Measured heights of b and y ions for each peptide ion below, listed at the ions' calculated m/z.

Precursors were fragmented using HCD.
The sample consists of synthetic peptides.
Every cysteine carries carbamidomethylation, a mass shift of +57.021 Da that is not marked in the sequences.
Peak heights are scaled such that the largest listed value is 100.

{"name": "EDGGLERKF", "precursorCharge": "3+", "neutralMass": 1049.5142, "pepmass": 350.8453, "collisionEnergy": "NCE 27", "mz": [166.0863, 225.6448, 245.0768, 290.1661, 294.1812, 346.7081, 375.2189, 403.7296, 443.2249, 450.2823, 461.2431, 579.3250, 692.4090, 749.4304], "intensity": [23, 3, 1, 12, 4, 29, 39, 100, 5, 14, 36, 38, 9, 4], "assignment": ["y_1", "y_3^2+", "b_2", "y_4^2+", "y_2", "y_5^2+", "y_6^2+", "y_7^2+", "b_8^2+", "y_3", "y_8^2+", "y_4", "y_5", "y_6"]}

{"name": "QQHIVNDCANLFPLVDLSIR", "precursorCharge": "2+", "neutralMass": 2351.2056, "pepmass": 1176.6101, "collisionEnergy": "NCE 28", "mz": [175.1190, 257.1244, 288.2030, 375.2350, 394.1833, 488.3191, 507.2674, 603.3461, 606.3358, 702.4145, 720.3787, 815.4985, 835.4057, 912.5513, 1048.5515, 1059.6198, 1066.4735, 1172.7037, 1180.5164, 1286.7467, 1293.6005, 1357.7838, 1440.6688, 1517.8145, 1632.8414, 1746.8843, 1749.8741, 1845.9528], "intensity": [15, 2, 5, 12, 45, 41, 27, 37, 23, 10, 9, 4, 9, 100, 11, 28, 5, 8, 2, 7, 7, 4, 11, 6, 4, 5, 2, 2], "assignment": ["y_1", "b_2", "y_2", "y_3", "b_3", "y_4", "b_4", "y_5", "b_5", "y_6", "b_6", "y_7", "b_7", "y_8", "y_18^2+", "y_9", "b_9", "y_10", "b_10", "y_11", "b_11", "y_12", "b_12", "y_13", "y_14", "y_15", "b_15", "y_16"]}

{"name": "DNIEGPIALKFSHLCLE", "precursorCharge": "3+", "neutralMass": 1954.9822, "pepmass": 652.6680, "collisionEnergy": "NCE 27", "mz": [148.0604, 230.0771, 261.1445, 343.1612, 421.1751, 472.2038, 517.2604, 534.2592, 573.8024, 609.3210, 643.3430, 671.3181, 711.8724, 714.3894, 742.9001, 758.3502, 807.4214, 848.4298, 863.9634, 904.9718, 905.4186, 1033.5135, 1146.5975, 1217.6348], "intensity": [11, 99, 6, 17, 12, 4, 1, 4, 1, 5, 1, 4, 1, 14, 100, 4, 91, 2, 46, 2, 5, 6, 3, 3], "assignment": ["y_1", "b_2", "y_2", "b_3", "y_3", "b_4", "y_8^2+", "y_4", "y_9^2+", "y_10^2+", "b_12^2+", "y_5", "b_13^2+", "y_12^2+", "y_13^2+", "y_6", "y_14^2+", "b_15^2+", "y_15^2+", "b_16^2+", "y_7", "y_8", "y_9", "y_10"]}

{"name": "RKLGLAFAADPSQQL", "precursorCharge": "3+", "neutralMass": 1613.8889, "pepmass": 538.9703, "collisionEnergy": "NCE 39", "mz": [132.1019, 260.1605, 285.2033, 320.2187, 393.7529, 398.2874, 429.2714, 455.3089, 464.7900, 522.3035, 568.3929, 570.8298, 572.3038, 614.3458, 639.4301, 786.4985, 857.5356, 928.5727, 1043.5996, 1227.6844], "intensity": [26, 12, 3, 3, 11, 4, 17, 4, 10, 100, 11, 2, 2, 2, 28, 13, 11, 14, 66, 2], "assignment": ["y_1", "y_2", "b_2", "b_6^2+", "b_7^2+", "b_3", "b_8^2+", "b_4", "b_9^2+", "b_10^2+", "b_5", "b_11^2+", "y_5", "b_12^2+", "b_6", "b_7", "b_8", "b_9", "b_10", "b_12"]}

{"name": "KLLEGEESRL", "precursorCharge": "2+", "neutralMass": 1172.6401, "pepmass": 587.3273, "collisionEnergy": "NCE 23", "mz": [132.1019, 242.1863, 355.2704, 375.2350, 466.7378, 484.3130, 504.2776, 521.7800, 523.2798, 541.3344, 633.3203, 670.3770, 690.3417, 799.4196, 819.3843, 932.4683, 1045.5524], "intensity": [2, 22, 21, 27, 4, 19, 10, 14, 4, 3, 7, 4, 59, 22, 52, 100, 69], "assignment": ["y_1", "b_2", "b_3", "y_3", "y_8^2+", "b_4", "y_4", "b_9^2+", "y_9^2+", "b_5", "y_5", "b_6", "y_6", "b_7", "y_7", "y_8", "y_9"]}

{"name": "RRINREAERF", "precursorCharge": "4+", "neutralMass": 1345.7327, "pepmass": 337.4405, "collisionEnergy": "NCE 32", "mz": [157.1084, 166.0863, 213.6504, 226.1186, 232.8174, 270.6719, 275.8316, 299.5106, 313.2095, 322.1874, 342.5248, 348.7224, 394.5585, 397.5511, 404.2090, 451.2299, 461.2305, 513.2836, 517.7725, 522.2671, 540.3365, 651.3097], "intensity": [49, 25, 14, 6, 43, 70, 22, 13, 10, 67, 45, 8, 6, 20, 16, 93, 82, 39, 35, 100, 17, 41], "assignment": ["b_2^2+", "y_1", "b_3^2+", "y_3^2+", "b_5^3+", "b_4^2+", "b_6^3+", "b_7^3+", "b_2", "y_2", "b_8^3+", "b_5^2+", "b_9^3+", "y_9^3+", "y_6^2+", "y_3", "y_7^2+", "b_8^2+", "y_8^2+", "y_4", "b_4", "y_5"]}

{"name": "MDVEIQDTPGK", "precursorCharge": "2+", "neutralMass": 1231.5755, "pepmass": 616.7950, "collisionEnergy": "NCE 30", "mz": [147.1128, 204.1343, 247.0747, 301.1870, 323.1638, 346.1431, 379.7058, 402.2347, 475.1857, 493.7613, 517.2617, 588.2698, 645.3203, 716.3284, 758.4043, 831.3553, 887.4469, 932.4030, 986.5153, 1101.5422], "intensity": [4, 9, 100, 82, 1, 33, 4, 27, 29, 3, 22, 5, 42, 1, 68, 1, 65, 1, 38, 32], "assignment": ["y_1", "y_2", "b_2", "y_3", "y_6^2+", "b_3", "y_7^2+", "y_4", "b_4", "y_9^2+", "y_5", "b_5", "y_6", "b_6", "y_7", "b_7", "y_8", "b_8", "y_9", "y_10"]}

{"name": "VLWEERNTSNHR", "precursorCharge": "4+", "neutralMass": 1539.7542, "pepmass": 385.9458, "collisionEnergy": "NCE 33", "mz": [156.5926, 175.1190, 213.1598, 213.6140, 257.1300, 307.6539, 312.1779, 364.6754, 426.2208, 442.7259, 507.2472, 513.2528, 571.7685, 614.3005, 615.2991, 664.8082, 728.3434], "intensity": [2, 28, 5, 1, 1, 1, 7, 1, 10, 10, 43, 9, 100, 4, 1, 47, 6], "assignment": ["y_2^2+", "y_1", "b_2", "y_3^2+", "y_4^2+", "y_5^2+", "y_2", "y_6^2+", "y_3", "y_7^2+", "y_8^2+", "y_4", "y_9^2+", "y_5", "b_10^2+", "y_10^2+", "y_6"]}